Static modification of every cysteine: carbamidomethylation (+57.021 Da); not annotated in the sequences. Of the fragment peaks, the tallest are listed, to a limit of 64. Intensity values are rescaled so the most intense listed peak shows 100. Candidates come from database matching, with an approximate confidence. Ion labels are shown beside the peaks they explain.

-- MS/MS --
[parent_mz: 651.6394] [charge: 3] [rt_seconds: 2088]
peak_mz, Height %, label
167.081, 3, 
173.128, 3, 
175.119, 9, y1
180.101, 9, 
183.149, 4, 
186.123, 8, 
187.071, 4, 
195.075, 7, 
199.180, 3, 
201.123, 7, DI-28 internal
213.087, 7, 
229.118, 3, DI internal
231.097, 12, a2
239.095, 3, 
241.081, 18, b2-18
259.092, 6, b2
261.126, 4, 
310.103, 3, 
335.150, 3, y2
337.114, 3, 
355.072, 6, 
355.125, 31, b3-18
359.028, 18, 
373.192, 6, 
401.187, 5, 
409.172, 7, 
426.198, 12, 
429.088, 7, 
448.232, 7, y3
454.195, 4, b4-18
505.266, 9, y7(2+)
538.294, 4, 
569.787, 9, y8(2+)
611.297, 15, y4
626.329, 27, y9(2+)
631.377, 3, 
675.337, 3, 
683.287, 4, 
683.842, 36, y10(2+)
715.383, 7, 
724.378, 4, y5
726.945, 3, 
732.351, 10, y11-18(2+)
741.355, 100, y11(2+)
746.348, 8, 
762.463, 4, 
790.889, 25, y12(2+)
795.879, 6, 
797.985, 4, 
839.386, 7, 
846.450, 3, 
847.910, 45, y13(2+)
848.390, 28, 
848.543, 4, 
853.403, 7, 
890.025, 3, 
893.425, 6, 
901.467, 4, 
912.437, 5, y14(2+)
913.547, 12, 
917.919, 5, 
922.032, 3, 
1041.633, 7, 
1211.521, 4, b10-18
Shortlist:
#1 EENVDDIERELYICR [99%]
Modifications: only the fixed ones
Calculated mass: 1951.8946 Da
Matched intensity: 60%
Measured neutral mass: 1951.896 Da
Order not shown by the fragments: R9-E10

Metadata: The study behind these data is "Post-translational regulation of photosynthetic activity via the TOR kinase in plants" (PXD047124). The sample originates from Nicotiana benthamiana. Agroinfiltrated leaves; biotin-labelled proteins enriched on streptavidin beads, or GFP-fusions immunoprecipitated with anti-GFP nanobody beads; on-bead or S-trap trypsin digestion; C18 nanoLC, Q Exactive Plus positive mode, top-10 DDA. The sample: material: leaf; treatment: biotin labelling; time: 2 h; extract: streptavidin enrichment of biotinylated proteins. Proteins were digested with trypsin. Fragmentation by HCD.